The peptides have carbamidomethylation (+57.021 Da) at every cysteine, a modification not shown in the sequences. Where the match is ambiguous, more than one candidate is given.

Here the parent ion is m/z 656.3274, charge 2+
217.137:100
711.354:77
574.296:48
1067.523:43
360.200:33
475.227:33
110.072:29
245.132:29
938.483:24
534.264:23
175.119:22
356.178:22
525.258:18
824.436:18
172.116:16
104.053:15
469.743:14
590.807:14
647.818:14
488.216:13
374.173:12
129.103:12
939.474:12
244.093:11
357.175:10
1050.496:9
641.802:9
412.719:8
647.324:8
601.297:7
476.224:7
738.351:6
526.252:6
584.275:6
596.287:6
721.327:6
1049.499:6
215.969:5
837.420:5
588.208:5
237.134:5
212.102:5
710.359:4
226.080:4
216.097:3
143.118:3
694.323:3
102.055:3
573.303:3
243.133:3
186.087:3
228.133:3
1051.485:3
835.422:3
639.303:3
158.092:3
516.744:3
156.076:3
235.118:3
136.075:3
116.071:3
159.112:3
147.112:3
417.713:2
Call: MIENLHVDNAR (confidence 99%)
Mods: none | Elemental formula: C54H90N18O18S | Theoretical neutral mass: 1310.6401 Da | Error: +0.1 ppm | Explained intensity: 86% | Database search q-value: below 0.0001 | Protein's organism: Frankia alni
Peak identities: 175.12 = y1 | 360.20 = y3 | 475.23 = y4 | 574.30 = y5 | 711.35 = y6 | 356.18 = y6++ | 824.44 = y7 | 412.72 = y7++ | 938.48 = y8 | 469.74 = y8++ | 1067.52 = y9 | 534.26 = y9++ | 590.81 = y10++ | 245.13 = b2 | 374.17 = b3 | 488.22 = b4 | 601.30 = b5 | 738.35 = b6 | 837.42 = b7 | 158.09 = y1-NH3 | 694.32 = y6-NH3 | 1049.50 = y9-H2O | 1050.50 = y9-NH3 | 525.26 = y9-H2O++ | 584.28 = b5-NH3 | 721.33 = b6-NH3 | 217.14 = a2 | 573.30 = a5 | 647.32 = p-H2O++ | 647.82 = p-NH3++ | 186.09 = internal-NA | 216.10 = internal-EN-CO | 226.08 = internal-EN-H2O | 228.13 = internal-NL | 237.13 = internal-HV | 243.13 = internal-IE | 244.09 = internal-EN | 357.18 = internal-IEN | 102.06 = Imm-E | 104.05 = Imm-M | 110.07 = Imm-H

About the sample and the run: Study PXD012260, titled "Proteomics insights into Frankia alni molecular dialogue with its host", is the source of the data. Taxonomy: Frankia alni ACN14a. Recorded for this sample: strain: ACN14a. Protease used: trypsin. The mass spectrometer used for acquisition was Q Exactive.